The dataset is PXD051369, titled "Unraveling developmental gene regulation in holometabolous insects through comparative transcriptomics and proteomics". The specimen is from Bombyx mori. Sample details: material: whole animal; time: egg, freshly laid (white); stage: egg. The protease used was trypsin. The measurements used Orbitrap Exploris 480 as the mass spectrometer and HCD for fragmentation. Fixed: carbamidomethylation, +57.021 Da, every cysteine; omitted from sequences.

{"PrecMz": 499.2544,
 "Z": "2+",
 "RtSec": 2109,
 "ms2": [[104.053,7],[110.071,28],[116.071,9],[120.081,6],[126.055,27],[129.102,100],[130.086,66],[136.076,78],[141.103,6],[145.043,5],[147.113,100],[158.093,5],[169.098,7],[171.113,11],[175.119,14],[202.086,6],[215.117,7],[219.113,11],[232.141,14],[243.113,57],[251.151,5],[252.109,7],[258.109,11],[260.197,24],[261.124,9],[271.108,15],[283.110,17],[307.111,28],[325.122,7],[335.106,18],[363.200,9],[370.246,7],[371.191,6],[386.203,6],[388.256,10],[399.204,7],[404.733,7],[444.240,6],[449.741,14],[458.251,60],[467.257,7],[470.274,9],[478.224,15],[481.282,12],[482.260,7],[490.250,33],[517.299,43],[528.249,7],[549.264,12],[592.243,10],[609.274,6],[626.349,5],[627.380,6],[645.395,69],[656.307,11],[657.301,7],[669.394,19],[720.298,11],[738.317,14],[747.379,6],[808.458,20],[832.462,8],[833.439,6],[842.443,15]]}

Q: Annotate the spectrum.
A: 104.053: imm M | 129.102: y1-H2O | 130.086: y1-NH3 | 136.076: imm Y | 147.113: y1 | 258.109: internal-EQ | 260.197: y2 | 325.122: a2 | 335.106: b2-H2O | 370.246: y3-H2O | 371.191: internal-EQI | 386.203: internal-KEQ | 388.256: y3 | 404.733: y6++ | 467.257: parent-CH4SO++ | 490.250: parent-H2O++ | 517.299: y4 | 549.264: internal-YKEQ | 592.243: b4-H2O | 627.380: y5-H2O | 645.395: y5 | 720.298: b5-H2O | 738.317: b5 | 808.458: y6

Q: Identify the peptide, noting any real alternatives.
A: [+42.0106]-M[+15.9949]YKEQIK
Est. probability: 0.90
Competing matches: none

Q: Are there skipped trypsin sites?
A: Yes, 1; the enzyme did not cut after K3.

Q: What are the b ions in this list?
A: b5.

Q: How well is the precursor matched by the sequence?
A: The calculated m/z comes out at 499.2548, for an error of -0.8 ppm.